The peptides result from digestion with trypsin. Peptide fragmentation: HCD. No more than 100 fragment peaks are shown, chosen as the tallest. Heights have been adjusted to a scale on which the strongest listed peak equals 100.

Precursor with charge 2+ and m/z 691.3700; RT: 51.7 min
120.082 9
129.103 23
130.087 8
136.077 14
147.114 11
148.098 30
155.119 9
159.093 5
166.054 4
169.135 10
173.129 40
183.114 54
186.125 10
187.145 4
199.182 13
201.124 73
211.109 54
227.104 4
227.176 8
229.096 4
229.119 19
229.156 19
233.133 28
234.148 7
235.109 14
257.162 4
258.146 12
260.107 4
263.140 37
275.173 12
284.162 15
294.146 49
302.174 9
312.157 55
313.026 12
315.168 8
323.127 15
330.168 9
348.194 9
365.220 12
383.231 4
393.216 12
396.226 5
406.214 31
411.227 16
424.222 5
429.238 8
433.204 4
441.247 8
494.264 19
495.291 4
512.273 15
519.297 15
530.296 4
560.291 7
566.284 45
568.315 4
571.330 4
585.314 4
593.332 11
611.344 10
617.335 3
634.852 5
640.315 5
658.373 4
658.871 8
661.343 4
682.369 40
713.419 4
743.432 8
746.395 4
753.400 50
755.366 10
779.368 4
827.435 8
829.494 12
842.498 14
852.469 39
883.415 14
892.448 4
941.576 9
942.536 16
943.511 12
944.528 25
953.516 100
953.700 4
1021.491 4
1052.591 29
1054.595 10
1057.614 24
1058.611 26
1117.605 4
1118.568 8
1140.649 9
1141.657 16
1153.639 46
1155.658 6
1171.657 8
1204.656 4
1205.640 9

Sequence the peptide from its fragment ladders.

Precursor m/z = 691.3700, charge = 2+, neutral mass = 1380.725 Da.

y series from the C-terminal end, starting value H2O + H+ (19.018):
y1 147.114: +128.096 = K
y2 275.173: +128.059 = Q
y3 406.214: +131.041 = M
y4 519.297: +113.083 = L/I
y5 682.369: +163.072 = Y
y6 753.400: +71.031 = A
y7 852.469: +99.069 = V
y8 953.516: +101.047 = T
y9 1052.591: +99.075 = V
y10 1153.639: +101.048 = T
Taking the last y ion from MH+ leaves 228.09 = a gap, perhaps D + L/I, or E + V, or M + P, or N + N

b series, read from the N-terminus, starting from a proton (1.007):
b2 229.119: +228.112 = a gap, perhaps D + L/I, or E + V, or M + P
b3 330.168: +101.049 = T
b4 429.238: +99.070 = V

These singly charged ions give only part of the sequence: <gap 228.112>TVTVAYLMQK. L stands for leucine or isoleucine, which have the same mass.

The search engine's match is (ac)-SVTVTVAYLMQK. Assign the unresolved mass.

The gap of 228.112 is (ac)-SV, calculated 228.111.
Total: 1380.732 Da calculated, 1380.725 Da from the precursor.

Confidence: probable, 90%
Interpreted peaks: 147.114 -> y1 | 275.173 -> y2 | 406.214 -> y3 | 519.297 -> y4 | 682.369 -> y5 | 753.400 -> y6 | 852.469 -> y7 | 953.516 -> y8 | 1052.591 -> y9 | 1153.639 -> y10 | 229.119 -> b2 | 330.168 -> b3 | 429.238 -> b4 | 129.103 -> y1-H2O | 130.087 -> y1-NH3 | 257.162 -> y2-H2O | 258.146 -> y2-NH3 | 568.315 -> y10-H2O++ | 211.109 -> b2-H2O | 312.157 -> b3-H2O | 411.227 -> b4-H2O | 512.273 -> b5-H2O | 611.344 -> b6-H2O | 201.124 -> a2 | 302.174 -> a3 | 235.109 -> internal AY | 260.107 -> internal MQ | 348.194 -> internal AYL | 136.077 -> imm. Y